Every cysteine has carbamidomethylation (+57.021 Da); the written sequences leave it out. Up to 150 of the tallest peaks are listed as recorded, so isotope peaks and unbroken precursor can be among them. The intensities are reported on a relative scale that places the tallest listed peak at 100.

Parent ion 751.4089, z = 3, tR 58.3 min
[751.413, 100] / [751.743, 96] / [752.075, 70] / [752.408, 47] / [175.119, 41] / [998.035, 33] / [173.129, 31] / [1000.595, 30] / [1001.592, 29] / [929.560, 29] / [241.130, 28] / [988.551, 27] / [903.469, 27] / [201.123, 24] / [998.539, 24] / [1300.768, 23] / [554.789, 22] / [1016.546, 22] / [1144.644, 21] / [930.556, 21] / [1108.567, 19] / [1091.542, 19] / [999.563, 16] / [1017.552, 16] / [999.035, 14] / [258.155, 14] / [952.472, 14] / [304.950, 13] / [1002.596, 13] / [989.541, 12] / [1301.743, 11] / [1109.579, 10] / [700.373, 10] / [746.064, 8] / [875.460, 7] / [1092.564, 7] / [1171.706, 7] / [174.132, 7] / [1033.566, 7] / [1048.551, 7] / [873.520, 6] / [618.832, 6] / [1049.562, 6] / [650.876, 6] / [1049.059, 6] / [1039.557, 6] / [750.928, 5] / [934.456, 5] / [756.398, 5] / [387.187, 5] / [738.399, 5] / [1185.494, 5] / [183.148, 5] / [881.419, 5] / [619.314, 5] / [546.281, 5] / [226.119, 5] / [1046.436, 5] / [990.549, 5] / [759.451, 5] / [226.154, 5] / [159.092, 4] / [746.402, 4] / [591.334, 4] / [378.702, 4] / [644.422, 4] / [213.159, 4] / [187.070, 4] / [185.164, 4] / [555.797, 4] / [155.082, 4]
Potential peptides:
* TRPSLNSFIKPICFPYRR - 0.90
Modified residues: only the fixed ones; Chemical formula: C103H162N30O25S; Calculated mass: 2251.2048 Da; Mass error: +0.0 ppm; Backbone bonds with an ion: 8 of 17; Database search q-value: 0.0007; From protein: C3/C5 convertase (DPMN_149684, A0A9D4J5J2); Position in protein: 512-529; Neutral mass: 2251.205 Da; Order not shown by the fragments: T1-R2, P3-S7, P11-C13, P15-R17
Annotated peaks:
ion	m/z
SL-CO internal	173.129
SL-CO internal M+1	174.132
y1	175.119
SL internal	201.123
KP internal	226.154
b2-NH3	241.130
b2	258.155
b7 2+	378.702
y8-NH3 2+	546.281
y8 2+	554.789
y4	591.334
y9 2+	618.832
y5	738.399
b7	756.398
y6-NH3	881.419
b8	903.469
a9	988.551
y16 2+	998.035
y16 2+ M+1	998.539
y16 2+ M+2	999.035
b9	1016.546
b9 M+1	1017.552
b17 2+	1039.557
y8-NH3	1091.542
y8	1108.567
y8 M+1	1109.579
b10	1144.644

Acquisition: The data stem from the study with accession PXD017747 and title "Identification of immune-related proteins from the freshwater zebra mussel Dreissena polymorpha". Organism: Dreissena polymorpha. The peptides come from proteins digested with trypsin. Instrument | Q Exactive HF.